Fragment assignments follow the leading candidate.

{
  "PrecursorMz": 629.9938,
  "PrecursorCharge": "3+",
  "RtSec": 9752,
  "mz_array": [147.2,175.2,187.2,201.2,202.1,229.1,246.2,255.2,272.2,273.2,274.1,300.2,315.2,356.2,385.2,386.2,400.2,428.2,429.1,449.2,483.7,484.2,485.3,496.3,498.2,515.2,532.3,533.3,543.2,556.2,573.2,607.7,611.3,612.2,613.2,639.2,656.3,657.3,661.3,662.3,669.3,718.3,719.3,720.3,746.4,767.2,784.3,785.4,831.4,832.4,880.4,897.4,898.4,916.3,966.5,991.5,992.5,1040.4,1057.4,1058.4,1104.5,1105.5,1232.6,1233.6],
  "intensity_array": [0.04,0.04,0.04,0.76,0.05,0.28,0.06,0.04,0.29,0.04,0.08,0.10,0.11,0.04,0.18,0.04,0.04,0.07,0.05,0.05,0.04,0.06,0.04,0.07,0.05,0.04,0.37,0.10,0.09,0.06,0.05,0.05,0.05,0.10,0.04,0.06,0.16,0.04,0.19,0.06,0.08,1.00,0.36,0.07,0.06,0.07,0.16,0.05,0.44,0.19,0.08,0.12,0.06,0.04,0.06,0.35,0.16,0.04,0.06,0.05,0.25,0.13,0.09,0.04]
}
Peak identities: 718.3: y6; 201.2: a2; 831.4: y7; 532.3: y4; 719.3: y6 M+1; 991.5: y8; 272.2: y2; 229.1: b2; 1104.5: y9; 832.4: y7 M+1; 661.3: y5; 385.2: y3; 992.5: y8 M+1; 656.3: b6; 784.3: b7; 1105.5: y9 M+1; 897.4: b8; 300.2: b3; 533.3: y4 M+1; 543.2: b5; 1232.6: y10; 880.4: b8-NH3; 767.2: b7-NH3; 496.3: y8^2; 662.3: y5 M+1; 1057.4: b9; 898.4: b8 M+1; 639.2: b6-NH3; 785.4: b7 M+1; 607.7: y10-H2O^2; 449.2: b8^2; 1058.4: b9 M+1; 1040.4: b9-NH3; 1233.6: y10 M+1; 255.2: y2-NH3; 175.2: y1; 386.2: y3 M+1; 657.3: b6 M+1
Peptide: DIAENLQLC[Carbamidomethyl]LGEFLPR (very strong)
Modified residues: carbamidomethylation on C9
Error: +1.9 ppm
Bond coverage: 13 of 15
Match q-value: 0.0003
Protein match: Ubiquitin carboxyl-terminal hydrolase 28 (Usp28, Q5I043)
Residues: 991-1006
Measured neutral mass: 1886.960 Da
Stretches of unproven order: D1-I2, E4-N5

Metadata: Source organism: Mus musculus. The study examines how the piRNA pathway directs DNA methylation of young transposons in the male mouse germline, identifying C19ORF84 as a partner of SPOCD1 that links it to the de novo methylation machinery. Immunoprecipitation-mass spectrometry of tagged germline proteins was used to define interactors; this run is an HA-tagged DNMT3L pull-down. The digesting enzyme was trypsin. Precursors were fragmented using HCD; instrument: Orbitrap Fusion Lumos. MS2 resolution: low (0.5 m/z tolerance).